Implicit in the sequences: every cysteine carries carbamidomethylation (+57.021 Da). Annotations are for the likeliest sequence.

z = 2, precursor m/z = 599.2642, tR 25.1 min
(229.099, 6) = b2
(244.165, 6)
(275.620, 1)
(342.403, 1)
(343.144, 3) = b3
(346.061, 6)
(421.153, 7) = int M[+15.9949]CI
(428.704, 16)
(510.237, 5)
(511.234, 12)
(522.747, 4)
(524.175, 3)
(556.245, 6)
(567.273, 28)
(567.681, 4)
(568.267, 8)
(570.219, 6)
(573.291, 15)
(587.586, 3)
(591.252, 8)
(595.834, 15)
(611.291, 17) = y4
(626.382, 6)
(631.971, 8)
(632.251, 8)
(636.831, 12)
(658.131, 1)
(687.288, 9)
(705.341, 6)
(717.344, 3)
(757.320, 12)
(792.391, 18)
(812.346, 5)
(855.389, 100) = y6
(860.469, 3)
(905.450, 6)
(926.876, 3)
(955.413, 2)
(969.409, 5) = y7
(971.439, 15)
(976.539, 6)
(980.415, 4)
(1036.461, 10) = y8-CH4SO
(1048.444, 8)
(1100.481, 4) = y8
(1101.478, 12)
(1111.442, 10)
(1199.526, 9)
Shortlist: {"PMNPM[+15.9949]CIYR": "75%", "PMNP[+15.9949]MCIYR": "25%"}
Localization is not certain.
Protein: Antithrombin-III (SERPINC1, P01008); Protein positions: 48-56; Measured neutral mass: 1196.514 Da

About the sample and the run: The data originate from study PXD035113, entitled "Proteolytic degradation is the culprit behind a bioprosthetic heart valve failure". The sample is from Homo sapiens. Leaflet tissue homogenised in T-PER with protease inhibitors, acetone precipitation, urea, DTT/iodoacetamide, trypsin digestion, C18 ZipTip desalting; nanoUHPLC C18 (Bruker Fifteen column), timsTOF Pro DDA-PASEF, positive mode. Proteolytic enzyme: trypsin.